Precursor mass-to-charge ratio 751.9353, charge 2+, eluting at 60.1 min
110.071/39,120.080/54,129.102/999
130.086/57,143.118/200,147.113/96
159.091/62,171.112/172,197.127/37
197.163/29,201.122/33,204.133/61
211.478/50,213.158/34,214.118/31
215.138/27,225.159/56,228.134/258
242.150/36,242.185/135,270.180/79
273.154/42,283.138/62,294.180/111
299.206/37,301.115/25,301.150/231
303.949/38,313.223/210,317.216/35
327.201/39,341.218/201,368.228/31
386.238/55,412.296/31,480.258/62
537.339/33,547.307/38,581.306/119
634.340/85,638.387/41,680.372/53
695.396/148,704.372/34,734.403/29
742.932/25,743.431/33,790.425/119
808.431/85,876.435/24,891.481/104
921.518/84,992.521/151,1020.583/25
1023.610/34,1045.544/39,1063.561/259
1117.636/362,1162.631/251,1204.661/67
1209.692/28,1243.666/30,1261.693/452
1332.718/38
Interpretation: LKGSPVIQVTWFK
Confidence: fairly confident
Competing matches: nothing close
PTMs: none
Theoretical neutral mass: 1501.8657 Da
Precursor error: -6.4 ppm
Explained intensity: 54%
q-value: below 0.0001
Species: Mus musculus
Matched peaks: 120.080 Imm-F, 129.102 y_1-H2O, 130.086 y_1-NH3, 147.113 y_1, 159.091 Imm-W, 225.159 b_2-NH3, 242.185 b_2, 273.154 KGS internal, 294.180 y_2, 299.206 b_3, 368.228 b_4-H2O, 386.238 b_4, 480.258 y_3, 537.339 PVIQV internal, 581.306 y_4, 638.387 PVIQVT internal, 680.372 y_5, 695.396 y_12^2, 742.932 precursor-H2O^2, 743.431 precursor-H2O^2 isotope, 790.425 y_6-H2O, 808.431 y_6, 921.518 y_7, 1020.583 y_8, 1023.610 b_10, 1117.636 y_9, 1204.661 y_10, 1209.692 b_11, 1243.666 y_11-H2O, 1261.693 y_11
Likely co-fragmented peptide: AVGIVATTGVSTEIGK/2 at m/z 751.92, with 171.112 b_2, 204.133 y_2, 228.134 b_3, 317.216 y_3, 341.218 b_4, 547.307 y_5, 634.340 y_6, 992.521 y_10, 1063.561 y_11, 1162.631 y_12

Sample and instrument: Sample organism: Mus musculus. Proteins were subjected to digestion with trypsin. Acquired on Q Exactive HF with HCD.